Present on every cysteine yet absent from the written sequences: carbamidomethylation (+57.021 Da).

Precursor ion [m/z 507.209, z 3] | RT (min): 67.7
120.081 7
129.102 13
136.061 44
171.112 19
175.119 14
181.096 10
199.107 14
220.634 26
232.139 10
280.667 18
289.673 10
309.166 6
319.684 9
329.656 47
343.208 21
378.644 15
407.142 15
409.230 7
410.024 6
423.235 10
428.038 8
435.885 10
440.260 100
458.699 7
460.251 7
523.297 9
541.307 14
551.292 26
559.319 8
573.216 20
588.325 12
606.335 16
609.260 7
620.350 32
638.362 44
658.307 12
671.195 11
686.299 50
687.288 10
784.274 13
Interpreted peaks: 175.119 = y1; 343.208 = y3; 440.260 = y4; 220.634 = y4^2+; 541.307 = y5; 638.362 = y6; 319.684 = y6^2+; 423.235 = y4-17; 523.297 = y5-18; 620.350 = y6-18; 407.142 = b3-98; 671.195 = b5-98; 784.274 = b6-98; 171.112 = internal PT-28; 181.096 = internal PT-18; 199.107 = internal PT
Proposed peptides:
1) S[Phospho]RT[Phospho]PS[Phospho]LPTPPAR (0.95)
Modified residues: phosphorylation on S1, phosphorylation on T3 and phosphorylation on S5
Calculated monoisotopic mass: 1518.6034 Da
Matched intensity: 49%
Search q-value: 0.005
From protein: Microtubule-associated protein tau (MAPT, P57786)
Location: 228-239
Organism: Macaca mulatta
Neutral mass: 1518.605 Da

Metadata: Species listed for the study: Macaca mulatta and Rattus norvegicus. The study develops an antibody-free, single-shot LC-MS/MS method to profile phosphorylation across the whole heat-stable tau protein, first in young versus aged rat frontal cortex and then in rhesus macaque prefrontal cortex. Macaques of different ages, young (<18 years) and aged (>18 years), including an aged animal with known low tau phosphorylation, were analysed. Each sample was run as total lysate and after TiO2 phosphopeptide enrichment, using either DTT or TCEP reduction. Recorded for this sample: material: dorsolateral prefrontal cortex; time: 25.3 years of age; age group: aged; extract: heat-stable fraction, TiO2 phosphopeptide enrichment. Digestion: trypsin. MS instrument: Q Exactive.